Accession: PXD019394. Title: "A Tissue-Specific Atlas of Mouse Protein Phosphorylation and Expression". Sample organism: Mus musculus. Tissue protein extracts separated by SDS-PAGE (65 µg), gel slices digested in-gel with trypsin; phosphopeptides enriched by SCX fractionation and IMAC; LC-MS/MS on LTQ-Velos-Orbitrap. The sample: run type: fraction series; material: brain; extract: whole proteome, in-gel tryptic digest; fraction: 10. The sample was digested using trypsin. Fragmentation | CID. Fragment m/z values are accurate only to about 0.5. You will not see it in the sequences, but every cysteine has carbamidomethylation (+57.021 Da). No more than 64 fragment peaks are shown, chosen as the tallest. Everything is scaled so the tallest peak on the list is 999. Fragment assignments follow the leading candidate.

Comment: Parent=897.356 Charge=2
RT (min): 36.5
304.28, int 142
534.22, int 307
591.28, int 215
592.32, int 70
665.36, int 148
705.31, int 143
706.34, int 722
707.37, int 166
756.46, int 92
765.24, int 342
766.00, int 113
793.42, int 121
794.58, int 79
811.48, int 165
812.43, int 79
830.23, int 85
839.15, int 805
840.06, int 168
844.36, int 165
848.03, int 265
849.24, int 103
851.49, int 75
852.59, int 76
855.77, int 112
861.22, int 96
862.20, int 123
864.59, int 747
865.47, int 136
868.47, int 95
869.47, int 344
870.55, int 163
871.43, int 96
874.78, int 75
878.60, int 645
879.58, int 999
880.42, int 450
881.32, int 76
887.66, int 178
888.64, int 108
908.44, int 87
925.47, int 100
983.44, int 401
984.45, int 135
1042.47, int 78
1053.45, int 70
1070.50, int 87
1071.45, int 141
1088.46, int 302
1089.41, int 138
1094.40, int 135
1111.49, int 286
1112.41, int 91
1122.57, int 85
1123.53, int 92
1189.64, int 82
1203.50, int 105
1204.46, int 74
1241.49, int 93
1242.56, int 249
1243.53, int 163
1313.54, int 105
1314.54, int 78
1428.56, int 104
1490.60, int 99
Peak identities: {"304.28": "y2", "534.22": "y4", "591.28": "y5", "706.34": "y6", "869.47": "y7", "983.44": "y8", "1111.49": "y9", "1242.56": "y10", "1313.54": "y11", "1428.56": "y12", "765.24": "y13^2+", "811.48": "b7", "925.47": "b8", "1088.46": "b9", "1203.50": "b10", "1490.60": "b13", "851.49": "y7-H2O", "756.46": "y13-H2O^2+", "665.36": "b6-H2O", "793.42": "b7-H2O", "908.44": "b8-NH3", "1070.50": "b9-H2O", "1071.45": "b9-NH3", "592.32": "y5 13C", "707.37": "y6 13C", "794.58": "b7-H2O 13C", "812.43": "b7 13C", "870.55": "y7 13C", "984.45": "y8 13C", "1089.41": "b9 13C", "1112.41": "y9 13C", "1204.46": "b10 13C", "1314.54": "y11 13C"}
Best match: TYTDAMQNYN(deam)GN(deam)DER 98%
PTMs: deamidation on N10 and deamidation on N12
Intensity explained: 47%
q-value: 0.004
Protein: Tetraspanin-7 (Tspan7, Q62283)
Observed mass: 1792.697 Da
Residues whose order the peaks leave open: T1-Y2, N12-D13, E14-R15